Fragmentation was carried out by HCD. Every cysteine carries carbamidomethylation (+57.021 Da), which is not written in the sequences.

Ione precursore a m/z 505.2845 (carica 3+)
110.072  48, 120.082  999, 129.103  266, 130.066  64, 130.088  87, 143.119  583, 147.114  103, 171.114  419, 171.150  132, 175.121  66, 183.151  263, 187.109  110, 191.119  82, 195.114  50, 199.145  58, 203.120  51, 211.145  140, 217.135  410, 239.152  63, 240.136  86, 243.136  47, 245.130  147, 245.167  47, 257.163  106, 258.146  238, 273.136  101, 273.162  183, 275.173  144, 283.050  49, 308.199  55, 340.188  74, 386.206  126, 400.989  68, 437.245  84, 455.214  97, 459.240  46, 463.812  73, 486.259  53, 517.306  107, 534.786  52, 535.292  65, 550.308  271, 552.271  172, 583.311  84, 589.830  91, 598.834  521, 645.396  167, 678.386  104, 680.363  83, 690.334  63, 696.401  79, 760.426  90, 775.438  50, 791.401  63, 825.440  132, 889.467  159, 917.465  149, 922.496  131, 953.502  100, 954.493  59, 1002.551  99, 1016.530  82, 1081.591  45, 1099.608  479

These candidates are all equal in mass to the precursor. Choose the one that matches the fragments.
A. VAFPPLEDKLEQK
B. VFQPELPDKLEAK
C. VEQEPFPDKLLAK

(A)

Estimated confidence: firm
Peaks accounted for: y1+ at 147.11; y2+ at 275.17; y4+ at 517.31; y5+ at 645.40; y6+ at 760.43; y7+ at 889.47; y8+ at 1002.55; y9+ at 1099.61; y9++ at 550.31; y10++ at 598.83; b2+ at 171.11; y1-H2O+ at 129.10; y1-NH3+ at 130.09; y2-H2O+ at 257.16; y2-NH3+ at 258.15; y3-H2O+ at 386.21; y9-H2O+ at 1081.59; y10-H2O++ at 589.83; a2+ at 143.12; int PL-CO at 183.15; int PP at 195.11; int PL at 211.15; int FP-CO at 217.14; int LE at 243.14; int FP at 245.13; int PPL at 308.20; int PLE at 340.19; int PPLE at 437.25; int PLED at 455.21; int LEDK at 486.26; int PPLED at 552.27; int PLEDK at 583.31; int PPLEDK at 680.36; int PLEDKL at 696.40; imm. F at 120.08